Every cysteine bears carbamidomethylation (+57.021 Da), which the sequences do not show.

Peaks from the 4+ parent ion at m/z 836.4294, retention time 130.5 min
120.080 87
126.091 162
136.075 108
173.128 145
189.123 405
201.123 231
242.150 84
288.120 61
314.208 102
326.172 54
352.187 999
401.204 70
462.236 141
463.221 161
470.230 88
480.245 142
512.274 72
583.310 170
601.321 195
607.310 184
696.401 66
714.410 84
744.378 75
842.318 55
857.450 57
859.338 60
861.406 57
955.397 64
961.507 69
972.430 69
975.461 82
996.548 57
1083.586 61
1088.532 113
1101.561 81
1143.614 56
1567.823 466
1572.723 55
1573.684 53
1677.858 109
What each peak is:
- 607.310: y5
- 744.378: y6 +H
- 857.450: y7 +I
- 1567.823: y14
- 861.406: b8
- 975.461: b9 +N
- 1088.532: b10 +L
- 1677.858: y15-H2O
- 201.123: a2
- 288.120: TAD internal
- 120.080: imm F
Proposed sequence: IDTTADMLNLLGFELQPTNDGLIIHPSEFK (60%)

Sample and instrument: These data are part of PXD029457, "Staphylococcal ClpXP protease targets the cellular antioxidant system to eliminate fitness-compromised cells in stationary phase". Source organism: Staphylococcus aureus. The digestion used trypsin. Run on Orbitrap Fusion Lumos.